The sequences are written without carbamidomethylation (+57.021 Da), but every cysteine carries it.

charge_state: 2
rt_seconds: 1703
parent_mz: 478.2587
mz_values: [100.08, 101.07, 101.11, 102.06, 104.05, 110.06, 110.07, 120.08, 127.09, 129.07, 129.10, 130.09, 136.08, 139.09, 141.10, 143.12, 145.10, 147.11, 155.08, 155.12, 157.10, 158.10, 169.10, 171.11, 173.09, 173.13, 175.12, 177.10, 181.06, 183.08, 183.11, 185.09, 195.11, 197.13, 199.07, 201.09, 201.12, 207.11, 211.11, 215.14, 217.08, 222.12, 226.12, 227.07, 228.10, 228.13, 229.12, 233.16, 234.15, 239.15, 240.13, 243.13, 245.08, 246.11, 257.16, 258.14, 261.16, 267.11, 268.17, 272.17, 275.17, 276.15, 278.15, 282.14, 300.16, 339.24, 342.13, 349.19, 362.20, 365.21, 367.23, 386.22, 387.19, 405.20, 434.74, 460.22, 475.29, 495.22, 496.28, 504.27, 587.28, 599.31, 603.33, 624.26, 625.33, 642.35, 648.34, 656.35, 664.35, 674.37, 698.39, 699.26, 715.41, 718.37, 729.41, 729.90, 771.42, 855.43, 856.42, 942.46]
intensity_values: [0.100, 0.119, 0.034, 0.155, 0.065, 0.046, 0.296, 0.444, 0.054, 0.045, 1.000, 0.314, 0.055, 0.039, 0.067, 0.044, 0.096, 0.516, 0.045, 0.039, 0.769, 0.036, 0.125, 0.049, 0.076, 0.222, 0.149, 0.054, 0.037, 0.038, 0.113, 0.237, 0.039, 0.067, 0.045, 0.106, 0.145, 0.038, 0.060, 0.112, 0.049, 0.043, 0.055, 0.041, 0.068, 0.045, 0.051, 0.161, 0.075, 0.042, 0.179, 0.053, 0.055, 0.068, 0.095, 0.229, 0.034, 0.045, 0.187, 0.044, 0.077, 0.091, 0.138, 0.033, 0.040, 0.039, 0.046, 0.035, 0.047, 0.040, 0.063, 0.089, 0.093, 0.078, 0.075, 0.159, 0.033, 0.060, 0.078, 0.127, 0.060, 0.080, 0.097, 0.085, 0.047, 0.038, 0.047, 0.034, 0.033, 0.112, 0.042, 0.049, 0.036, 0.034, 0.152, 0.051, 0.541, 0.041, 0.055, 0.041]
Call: SPPAVVEEK, very high, 99%
Modified residues: none | Elemental formula: C42H70N10O15 | Mass error: +0.7 ppm | Intensity explained: 45% | Bond coverage: 8 of 8 | From protein: Zinc finger protein 618 (ZNF618, Q5T7W0) | Location: 429-437 | Taxon: Homo sapiens | Precursor neutral mass: 954.503 Da | Stretches of unproven order: none
Fragment annotation: y1-H2O+ at 129.10 | a2+ at 157.10 | y7+ at 771.42 | y1+ at 147.11 | y1-NH3+ at 130.09 | b2+ at 185.09 | y2-H2O+ at 258.14 | internal-PAV at 268.17 | immonium E at 102.06 | y4+ at 504.27 | y6+ at 674.37 | y5+ at 603.33 | y3-H2O+ at 387.19 | y2+ at 276.15 | y7++ at 386.22 | internal-PAVVE at 496.28 | y3+ at 405.20 | y8++ at 434.74 | internal-PAVV at 367.23 | immonium K at 101.11 | b3+ at 282.14

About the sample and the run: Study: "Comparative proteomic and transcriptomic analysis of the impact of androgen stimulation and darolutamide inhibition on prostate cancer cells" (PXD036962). Biological source: Homo sapiens. Conditions of this sample: strain: VCaP; material: prostate cancer cell line. Proteolysis: trypsin. Recorded with HCD fragmentation (instrument: Q Exactive Plus).